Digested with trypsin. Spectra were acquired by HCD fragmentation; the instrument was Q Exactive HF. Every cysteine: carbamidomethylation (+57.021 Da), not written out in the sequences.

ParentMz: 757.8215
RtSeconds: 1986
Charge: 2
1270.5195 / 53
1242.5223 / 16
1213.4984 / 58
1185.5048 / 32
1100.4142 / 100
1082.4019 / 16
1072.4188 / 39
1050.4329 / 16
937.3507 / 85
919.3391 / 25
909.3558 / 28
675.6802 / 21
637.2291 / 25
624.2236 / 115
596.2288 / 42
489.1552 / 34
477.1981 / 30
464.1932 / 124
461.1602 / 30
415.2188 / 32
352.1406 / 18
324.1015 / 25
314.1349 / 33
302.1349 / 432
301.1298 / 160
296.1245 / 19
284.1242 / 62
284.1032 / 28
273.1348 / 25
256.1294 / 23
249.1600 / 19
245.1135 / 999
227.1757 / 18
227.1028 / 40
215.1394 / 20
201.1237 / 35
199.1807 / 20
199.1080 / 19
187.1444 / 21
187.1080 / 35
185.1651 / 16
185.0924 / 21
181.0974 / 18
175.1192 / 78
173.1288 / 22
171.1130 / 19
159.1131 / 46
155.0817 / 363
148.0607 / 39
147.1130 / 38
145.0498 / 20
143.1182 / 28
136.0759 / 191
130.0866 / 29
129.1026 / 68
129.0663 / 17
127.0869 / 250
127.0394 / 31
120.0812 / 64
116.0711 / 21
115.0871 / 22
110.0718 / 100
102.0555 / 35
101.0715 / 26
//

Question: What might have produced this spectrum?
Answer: YHYCPSEYLGPE (0.99)

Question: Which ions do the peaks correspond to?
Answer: 148.0607: y1 | 245.1135: y2 | 302.1349: y3 | 415.2188: y4 | 301.1298: b2 | 464.1932: b3 | 624.2236: b4 | 937.3507: b7 | 1100.4142: b8 | 1213.4984: b9 | 1270.5195: b10 | 227.1028: y2-H2O | 284.1242: y3-H2O | 919.3391: b7-H2O | 1082.4019: b8-H2O | 273.1348: a2 | 596.2288: a4 | 909.3558: a7 | 1072.4188: a8 | 1185.5048: a9 | 1242.5223: a10 | 127.0869: int. GP-CO | 143.1182: int. LG-CO | 155.0817: int. GP | 171.1130: int. LG | 185.0924: int. PS | 296.1245: int. PSE-H2O | 314.1349: int. PSE | 324.1015: int. YC | 461.1602: int. HYC | 477.1981: int. PSEY | 102.0555: imm E | 110.0718: imm H | 136.0759: imm Y

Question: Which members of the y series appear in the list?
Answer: y1, y2, y3 and y4.